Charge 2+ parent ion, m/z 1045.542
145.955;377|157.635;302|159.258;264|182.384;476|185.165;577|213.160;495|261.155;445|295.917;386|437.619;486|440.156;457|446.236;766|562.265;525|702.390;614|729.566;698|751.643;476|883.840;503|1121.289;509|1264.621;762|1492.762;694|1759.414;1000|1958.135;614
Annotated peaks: y_3 = 261.155, y_6 = 446.236, y_14 = 1264.621, b_2 = 213.160, a_2 = 185.165
Potential peptides: {"IVADLSNLGDEYVAALGGAGGK": "60%"}
Neutral mass: 2089.069 Da

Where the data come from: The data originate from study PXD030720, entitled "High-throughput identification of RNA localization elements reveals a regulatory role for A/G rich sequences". The sample was taken from Mus musculus. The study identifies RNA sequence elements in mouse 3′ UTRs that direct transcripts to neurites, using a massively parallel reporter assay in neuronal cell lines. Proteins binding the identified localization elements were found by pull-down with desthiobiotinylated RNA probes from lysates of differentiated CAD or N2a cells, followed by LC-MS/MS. Proteins were subjected to digestion with trypsin. The data come from Q Exactive HF. These are deconvoluted peaks, so an ion of higher charge, the precursor included, can appear at its 1+ m/z.